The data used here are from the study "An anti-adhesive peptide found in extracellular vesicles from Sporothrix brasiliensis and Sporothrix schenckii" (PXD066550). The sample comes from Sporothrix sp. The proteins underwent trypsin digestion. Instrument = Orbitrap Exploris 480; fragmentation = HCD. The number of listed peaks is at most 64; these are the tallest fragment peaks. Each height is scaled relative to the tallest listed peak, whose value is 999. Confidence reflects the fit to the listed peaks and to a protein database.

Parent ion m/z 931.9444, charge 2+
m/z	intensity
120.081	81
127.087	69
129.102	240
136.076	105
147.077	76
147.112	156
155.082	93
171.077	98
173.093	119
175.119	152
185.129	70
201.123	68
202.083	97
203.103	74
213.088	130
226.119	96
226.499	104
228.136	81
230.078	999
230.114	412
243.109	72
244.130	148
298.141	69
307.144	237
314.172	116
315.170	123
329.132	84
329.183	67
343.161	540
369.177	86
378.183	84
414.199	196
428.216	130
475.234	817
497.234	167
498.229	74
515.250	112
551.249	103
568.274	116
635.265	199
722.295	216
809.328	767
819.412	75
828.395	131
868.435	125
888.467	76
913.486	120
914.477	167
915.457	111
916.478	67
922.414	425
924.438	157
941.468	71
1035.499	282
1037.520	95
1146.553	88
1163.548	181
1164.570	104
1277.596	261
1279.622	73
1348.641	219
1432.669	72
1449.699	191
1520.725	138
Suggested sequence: DNLATANQLISSC[+57.0215]PAC[+57.0215]K (99%)
Formula: C75H127N23O28S2; Bond coverage: 15 of 16; Neutral mass: 1861.874 Da; Order not shown by the fragments: D1-N2
Fragment assignments: y_1-H2O 129.10, y_1 147.11, internal AT-H2O 155.08, internal AT 173.09, internal LA 185.13, internal IS 201.12, a_2 202.08, internal ATA-H2O 226.12, internal NL 228.14, b_2 230.08, internal NQ 243.11, internal ATA 244.13, y_2 307.14, a_3 315.17, b_3 343.16, y_3 378.18, b_4 414.20, y_4 475.23, b_5-H2O 497.23, b_5-NH3 498.23, b_5 515.25, b_6-H2O 568.27, y_5 635.27, y_6 722.30, y_7 809.33, b_8 828.40, y_8 922.41, b_9-NH3 924.44, b_9 941.47, y_9 1035.50, b_10-NH3 1037.52, y_10 1163.55, y_11 1277.60, y_12 1348.64, y_13-NH3 1432.67, y_13 1449.70, y_14 1520.73